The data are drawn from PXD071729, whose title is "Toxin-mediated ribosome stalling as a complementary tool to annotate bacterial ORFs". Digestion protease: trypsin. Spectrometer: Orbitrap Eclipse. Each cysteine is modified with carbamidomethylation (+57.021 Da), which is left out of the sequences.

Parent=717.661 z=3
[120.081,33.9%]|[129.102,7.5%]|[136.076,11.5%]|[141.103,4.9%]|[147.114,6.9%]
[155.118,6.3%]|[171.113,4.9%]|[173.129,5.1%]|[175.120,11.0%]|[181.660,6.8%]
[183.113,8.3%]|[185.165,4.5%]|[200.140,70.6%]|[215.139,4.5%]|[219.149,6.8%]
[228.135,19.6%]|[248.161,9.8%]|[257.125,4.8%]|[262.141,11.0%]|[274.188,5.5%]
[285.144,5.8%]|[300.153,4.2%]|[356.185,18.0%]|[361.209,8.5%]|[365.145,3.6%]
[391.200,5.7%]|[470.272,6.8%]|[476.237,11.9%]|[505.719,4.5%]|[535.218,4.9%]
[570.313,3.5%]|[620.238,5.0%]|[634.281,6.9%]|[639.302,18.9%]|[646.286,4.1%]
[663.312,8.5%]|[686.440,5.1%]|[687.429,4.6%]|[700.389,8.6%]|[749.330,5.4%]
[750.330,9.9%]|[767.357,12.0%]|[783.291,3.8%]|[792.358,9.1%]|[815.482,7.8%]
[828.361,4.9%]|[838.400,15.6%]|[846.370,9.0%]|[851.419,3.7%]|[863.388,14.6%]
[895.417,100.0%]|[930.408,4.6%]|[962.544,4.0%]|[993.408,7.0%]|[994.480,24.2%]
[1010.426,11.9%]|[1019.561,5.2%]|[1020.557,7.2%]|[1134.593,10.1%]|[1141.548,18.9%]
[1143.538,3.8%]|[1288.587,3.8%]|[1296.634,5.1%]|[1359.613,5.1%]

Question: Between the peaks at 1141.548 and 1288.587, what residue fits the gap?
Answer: The gap comes to 147.039. The residue that fits is methionine (M) with oxidation, residue mass 147.035.

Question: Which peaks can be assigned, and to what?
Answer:
| m/z | ion |
|---|---|
| 147.114 | y1 +K |
| 262.141 | y2 +D |
| 361.209 | y3 +V |
| 476.237 | y4 +D |
| 639.302 | y5 +Y |
| 767.357 | y6 +Q |
| 838.400 | y7 +A |
| 895.417 | y8 +G |
| 994.480 | y9 +V |
| 1141.548 | y10 +F |
| 1288.587 | y11 +M(+15.99) |
| 1359.613 | y12 +A |
| 228.135 | b2 +NI |
| 391.200 | b3 +Y |
| 663.312 | b6 +SNA |
| 792.358 | b7 +E |
| 863.388 | b8 +A |
| 1010.426 | b9 +M(+15.99) |
| 129.102 | y1-H2O |
| 750.330 | y6-NH3 |
| 828.361 | y15-H2O++ |
| 646.286 | b6-NH3 |
| 846.370 | b8-NH3 |
| 993.408 | b9-NH3 |
| 200.140 | a2 |
| 257.125 | internal GAQ |
| 365.145 | internal YSN |
| 120.081 | immonium F |
| 136.076 | immonium Y |

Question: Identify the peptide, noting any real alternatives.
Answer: NIYSNAEAM(+15.99)FVGAQYDVDK
Match confidence: 99%
Alternatives: none in contention

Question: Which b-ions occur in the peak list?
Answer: b2, b3, b6, b7, b8 and b9.

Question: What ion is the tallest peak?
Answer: m/z 895.417 represents y8, namely the last 8 residues (GAQYDVDK), charge 1+.

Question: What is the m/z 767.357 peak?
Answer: That's y6 at m/z 767.357, in other words the last 6 residues (QYDVDK), charge 1+.